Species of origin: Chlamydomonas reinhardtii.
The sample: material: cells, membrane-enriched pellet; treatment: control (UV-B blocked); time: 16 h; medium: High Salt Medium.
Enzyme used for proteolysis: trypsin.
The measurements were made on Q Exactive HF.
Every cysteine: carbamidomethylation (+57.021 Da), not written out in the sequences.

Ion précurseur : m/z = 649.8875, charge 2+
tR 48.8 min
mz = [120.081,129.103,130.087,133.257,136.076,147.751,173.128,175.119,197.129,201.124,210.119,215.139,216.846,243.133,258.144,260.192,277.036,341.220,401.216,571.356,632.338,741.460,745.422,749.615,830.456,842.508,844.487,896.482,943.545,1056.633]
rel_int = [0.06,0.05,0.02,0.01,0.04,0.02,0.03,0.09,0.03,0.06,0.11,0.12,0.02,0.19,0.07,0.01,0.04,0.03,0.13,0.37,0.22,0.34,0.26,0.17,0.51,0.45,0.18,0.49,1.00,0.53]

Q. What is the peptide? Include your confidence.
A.
1. IEITTGIPTVVR - 0.99

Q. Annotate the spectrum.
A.
173.13	internal TV-CO
175.12	y1
201.12	internal TV
215.14	a2
243.13	b2
571.36	y5
741.46	y7
842.51	y8
943.55	y9
1056.63	y10

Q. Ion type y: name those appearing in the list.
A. y1, y5, y7, y8, y9 and y10.

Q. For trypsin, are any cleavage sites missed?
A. No, none.

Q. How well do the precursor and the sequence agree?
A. Theoretical m/z = 649.8876, thus error = -0.1 ppm.

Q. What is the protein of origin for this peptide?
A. Golgi apparatus protein 1 (CHLRE_12g512000v5, A0A2K3D2H8), residues 1027 to 1038.